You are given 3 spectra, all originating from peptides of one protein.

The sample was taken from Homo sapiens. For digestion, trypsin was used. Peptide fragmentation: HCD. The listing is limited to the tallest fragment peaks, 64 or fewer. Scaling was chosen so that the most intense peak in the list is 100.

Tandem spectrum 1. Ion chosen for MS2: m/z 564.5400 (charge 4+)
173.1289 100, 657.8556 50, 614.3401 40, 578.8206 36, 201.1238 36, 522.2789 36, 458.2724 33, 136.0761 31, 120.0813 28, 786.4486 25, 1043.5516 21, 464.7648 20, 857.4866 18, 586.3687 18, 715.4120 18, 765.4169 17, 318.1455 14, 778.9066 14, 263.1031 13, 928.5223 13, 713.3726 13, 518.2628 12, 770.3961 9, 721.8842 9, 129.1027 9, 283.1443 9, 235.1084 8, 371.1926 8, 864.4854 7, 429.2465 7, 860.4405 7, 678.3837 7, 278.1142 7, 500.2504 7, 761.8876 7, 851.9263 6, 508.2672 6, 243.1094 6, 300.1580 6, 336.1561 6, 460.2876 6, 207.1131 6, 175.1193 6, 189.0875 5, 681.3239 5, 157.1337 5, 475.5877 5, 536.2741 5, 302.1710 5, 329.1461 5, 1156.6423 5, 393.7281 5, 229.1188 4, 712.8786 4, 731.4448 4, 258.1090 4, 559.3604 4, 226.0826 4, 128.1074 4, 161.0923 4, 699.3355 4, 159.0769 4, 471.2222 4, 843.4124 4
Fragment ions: 120.0813 (imm. F) | 136.0761 (imm. Y) | 159.0769 (int(SA)) | 161.0923 (int(TS-28)) | 173.1289 (a2) | 175.1193 (y1) | 189.0875 (int(TS)) | 201.1238 (b2) | 207.1131 (int(SF-28)) | 229.1188 (int(ID)) | 235.1084 (int(SF)) | 243.1094 (int(NQ)) | 258.1090 (int(DAA)) | 278.1142 (int(YN)) | 300.1580 (int(AID)) | 302.1710 (b3) | 318.1455 (int(TSF-18)) | 329.1461 (int(DAAA)) | 336.1561 (int(TSF)) | 371.1926 (b4-18) | 393.7281 (y7^2+) | 429.2465 (y8^2+) | 458.2724 (y4) | 464.7648 (y9^2+) | 518.2628 (b5-18) | 522.2789 (y10^2+) | 536.2741 (b5) | 578.8206 (y11^2+) | 586.3687 (y5) | 614.3401 (y12^2+) | 657.8556 (y13^2+) | 681.3239 (b6-18) | 699.3355 (b6) | 712.8786 (y14-18^2+) | 713.3726 (y14-17^2+) | 715.4120 (y6) | 721.8842 (y14^2+) | 770.3961 (y15-17^2+) | 778.9066 (y15^2+) | 786.4486 (y7) | 851.9263 (y16-17^2+) | 857.4866 (y8) | 860.4405 (y16^2+) | 928.5223 (y9) | 1043.5516 (y10) | 1156.6423 (y11)
Possible identities:
- TVTSFYNQSAIDAAAEKPSVR 99%

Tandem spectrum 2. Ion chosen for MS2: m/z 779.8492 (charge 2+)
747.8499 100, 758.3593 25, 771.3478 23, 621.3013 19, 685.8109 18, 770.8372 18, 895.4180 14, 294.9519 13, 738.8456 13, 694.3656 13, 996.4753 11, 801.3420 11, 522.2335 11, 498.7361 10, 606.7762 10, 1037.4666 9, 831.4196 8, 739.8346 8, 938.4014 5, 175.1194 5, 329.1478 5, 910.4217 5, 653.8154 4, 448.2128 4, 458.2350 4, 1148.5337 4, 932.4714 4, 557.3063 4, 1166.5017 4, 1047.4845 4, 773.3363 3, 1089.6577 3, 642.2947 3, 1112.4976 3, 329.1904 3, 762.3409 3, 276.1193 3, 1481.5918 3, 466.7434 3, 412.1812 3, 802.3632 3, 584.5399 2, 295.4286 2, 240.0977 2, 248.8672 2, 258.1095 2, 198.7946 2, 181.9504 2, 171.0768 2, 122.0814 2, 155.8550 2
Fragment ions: 171.0768 (b2-18) | 175.1194 (y1) | 258.1095 (b3-18) | 276.1193 (b3) | 329.1478 (b4-18) | 448.2128 (y7^2+) | 458.2350 (y4-64) | 498.7361 (y8^2+) | 522.2335 (y4) | 557.3063 (y5-64) | 606.7762 (y10^2+) | 621.3013 (y5) | 642.2947 (y11^2+) | 653.8154 (y12-64^2+) | 685.8109 (y12^2+) | 694.3656 (y6-64) | 747.8499 (parent-64^2+) | 758.3593 (y6) | 770.8372 (parent-18^2+) | 771.3478 (parent-17^2+) | 801.3420 (b8) | 831.4196 (y7-64) | 895.4180 (y7) | 932.4714 (y8-64) | 938.4014 (b9) | 996.4753 (y8) | 1037.4666 (b10) | 1166.5017 (b11)
Possible identities:
- STSATDTHHVEM[+15.9949]AR 99%

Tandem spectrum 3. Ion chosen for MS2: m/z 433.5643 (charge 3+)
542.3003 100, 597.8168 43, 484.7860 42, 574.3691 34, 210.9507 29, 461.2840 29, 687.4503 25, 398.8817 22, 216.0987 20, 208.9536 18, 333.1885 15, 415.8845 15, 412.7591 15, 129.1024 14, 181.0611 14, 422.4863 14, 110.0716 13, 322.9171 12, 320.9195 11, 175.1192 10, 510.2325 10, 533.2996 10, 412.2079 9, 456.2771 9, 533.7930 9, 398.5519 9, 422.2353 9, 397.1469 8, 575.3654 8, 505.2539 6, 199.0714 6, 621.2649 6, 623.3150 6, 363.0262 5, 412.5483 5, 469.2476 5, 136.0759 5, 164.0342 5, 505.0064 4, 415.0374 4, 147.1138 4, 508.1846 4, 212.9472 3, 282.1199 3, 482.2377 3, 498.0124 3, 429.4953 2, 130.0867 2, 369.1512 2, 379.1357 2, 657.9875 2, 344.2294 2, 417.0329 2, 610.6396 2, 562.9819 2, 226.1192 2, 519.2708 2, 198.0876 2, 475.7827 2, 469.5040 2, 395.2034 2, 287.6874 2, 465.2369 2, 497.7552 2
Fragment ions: 110.0716 (imm. H) | 175.1192 (y1) | 198.0876 (b2-18) | 199.0714 (b2-17) | 216.0987 (b2) | 282.1199 (int(GSH)) | 287.6874 (y5^2+) | 333.1885 (y3) | 344.2294 (y6^2+) | 395.2034 (int(GSHL)) | 397.1469 (int(DGSH)) | 412.7591 (y7^2+) | 456.2771 (y8^2+) | 461.2840 (y4) | 475.7827 (y9-18^2+) | 484.7860 (y9^2+) | 533.2996 (y10-18^2+) | 542.3003 (y10^2+) | 574.3691 (y5) | 597.8168 (y11-17^2+) | 687.4503 (y6)
Possible identities:
- SQDGSHLLKSAR 99%

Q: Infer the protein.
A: Branched-chain alpha-ketoacid dehydrogenase kinase (BCKDK, O14874).

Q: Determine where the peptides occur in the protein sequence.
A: STSATDTHHVEMAR (31-44), TVTSFYNQSAIDAAAEKPSVR (49-69), SQDGSHLLKSAR (81-92).

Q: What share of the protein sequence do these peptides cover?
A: The peptides include 47 of the 412 residues of the protein (11%).